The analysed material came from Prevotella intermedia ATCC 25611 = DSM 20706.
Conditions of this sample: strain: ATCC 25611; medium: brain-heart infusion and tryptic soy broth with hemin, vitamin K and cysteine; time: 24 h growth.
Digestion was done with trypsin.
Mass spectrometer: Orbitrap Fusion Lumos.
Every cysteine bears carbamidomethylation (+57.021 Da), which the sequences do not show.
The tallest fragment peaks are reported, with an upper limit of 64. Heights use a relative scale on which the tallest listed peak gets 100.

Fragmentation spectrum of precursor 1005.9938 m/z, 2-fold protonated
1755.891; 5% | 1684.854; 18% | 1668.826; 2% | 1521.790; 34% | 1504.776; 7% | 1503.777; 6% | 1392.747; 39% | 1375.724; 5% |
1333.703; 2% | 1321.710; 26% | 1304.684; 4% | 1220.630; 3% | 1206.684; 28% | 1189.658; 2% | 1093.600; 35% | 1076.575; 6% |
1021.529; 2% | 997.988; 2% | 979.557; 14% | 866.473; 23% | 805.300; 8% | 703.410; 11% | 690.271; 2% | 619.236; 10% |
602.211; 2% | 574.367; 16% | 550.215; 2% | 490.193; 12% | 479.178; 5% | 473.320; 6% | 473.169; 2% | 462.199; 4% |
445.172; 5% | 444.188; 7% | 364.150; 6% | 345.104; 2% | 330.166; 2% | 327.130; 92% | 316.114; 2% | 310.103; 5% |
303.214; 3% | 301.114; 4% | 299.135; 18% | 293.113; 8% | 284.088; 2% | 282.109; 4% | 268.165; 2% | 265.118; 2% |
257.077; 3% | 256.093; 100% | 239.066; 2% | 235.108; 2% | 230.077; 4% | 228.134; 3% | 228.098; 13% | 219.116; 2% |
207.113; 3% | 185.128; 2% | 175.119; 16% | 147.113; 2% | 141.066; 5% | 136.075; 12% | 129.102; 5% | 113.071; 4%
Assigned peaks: y1 = 175.12, y2 = 303.21, y4 = 473.32, y5 = 574.37, y6 = 703.41, y7 = 866.47, y8 = 979.56, y9 = 1093.60, y10 = 1206.68, y11 = 1321.71, y12 = 1392.75, y13 = 1521.79, y14 = 1684.85, y15 = 1755.89, b1 = 141.07, b2 = 256.09, b3 = 327.13, b4 = 490.19, b5 = 619.24, b6 = 690.27, b7 = 805.30, y9-NH3 = 1076.58, y10-NH3 = 1189.66, y11-NH3 = 1304.68, y12-NH3 = 1375.72, y13-H2O = 1503.78, y13-NH3 = 1504.78, b2-NH3 = 239.07, b3-NH3 = 310.10, b4-NH3 = 473.17, b5-NH3 = 602.21, a1 = 113.07, a2 = 228.10, a3 = 299.14, a4 = 462.20, int AY-CO = 207.11, int IN = 228.13, int AY = 235.11, int YE-CO = 265.12, int YE = 293.11, int EAD = 316.11, int AYE = 364.15, int DAYE = 479.18, imm. Y = 136.08
Best hit: (+26.02)-NDAYEADINLYETGLKR (85%)
PTMs: an acetaldehyde adduct on the N-terminus
Calculated mass: 2009.9694 Da
Error: +1.8 ppm
Explained intensity: 91%
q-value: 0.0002
Measured neutral mass: 2009.973 Da
Order not fixed by the main ion series: G14-L15